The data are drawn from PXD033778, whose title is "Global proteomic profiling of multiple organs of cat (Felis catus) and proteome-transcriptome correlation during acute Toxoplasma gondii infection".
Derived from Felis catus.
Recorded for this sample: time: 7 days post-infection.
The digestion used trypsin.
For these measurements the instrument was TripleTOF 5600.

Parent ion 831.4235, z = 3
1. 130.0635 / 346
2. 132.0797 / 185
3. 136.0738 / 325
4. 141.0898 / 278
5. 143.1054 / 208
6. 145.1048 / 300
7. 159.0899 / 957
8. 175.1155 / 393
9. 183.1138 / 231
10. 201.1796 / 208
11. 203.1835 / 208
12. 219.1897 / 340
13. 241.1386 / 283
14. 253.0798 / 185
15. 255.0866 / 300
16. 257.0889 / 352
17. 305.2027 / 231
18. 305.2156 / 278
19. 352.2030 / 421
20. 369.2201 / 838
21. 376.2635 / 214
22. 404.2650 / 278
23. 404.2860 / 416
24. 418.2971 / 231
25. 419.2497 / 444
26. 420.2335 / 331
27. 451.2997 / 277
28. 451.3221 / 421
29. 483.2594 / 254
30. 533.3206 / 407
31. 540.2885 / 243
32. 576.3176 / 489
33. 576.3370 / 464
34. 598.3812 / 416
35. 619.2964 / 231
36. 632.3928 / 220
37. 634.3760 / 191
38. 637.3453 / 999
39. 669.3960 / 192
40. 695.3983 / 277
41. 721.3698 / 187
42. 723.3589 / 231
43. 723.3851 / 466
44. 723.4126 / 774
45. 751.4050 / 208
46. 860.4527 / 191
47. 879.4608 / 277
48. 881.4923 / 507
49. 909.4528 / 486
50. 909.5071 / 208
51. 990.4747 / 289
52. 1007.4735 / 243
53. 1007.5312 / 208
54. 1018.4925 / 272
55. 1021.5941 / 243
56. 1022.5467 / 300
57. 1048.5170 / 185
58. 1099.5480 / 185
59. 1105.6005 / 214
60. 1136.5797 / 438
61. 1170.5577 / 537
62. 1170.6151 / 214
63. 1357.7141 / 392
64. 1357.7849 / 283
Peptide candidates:
- [+304.2054]-VGDFWINWYQQNPGNPPR 99%
Mods: an iTRAQ 8-plex tag on the N-terminus
Chemical formula: C109[13C]7H162N31[15N]O30
Monoisotopic mass: 2491.2340 Da
Matched intensity: 39%
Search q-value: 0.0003
Protein match: Ig-like domain-containing protein (A0ABI7XR15)
Protein positions: 61-78
Neutral mass: 2491.249 Da
Order not shown by the fragments: G2-D3, Y9-N12
Annotation:
mz,ion
136.0738,Imm-Y
159.0899,Imm-W
175.1155,y1
352.2030,y3-NH3
369.2201,y3
404.2860,b1
483.2594,y4
540.2885,y5
576.3370,b3
637.3453,y6
695.3983,a4
723.3851,b4
909.4528,b5
990.4747,y9-NH3
1007.4735,y16-H2O++
1022.5467,b6
1136.5797,b7
1170.5577,y10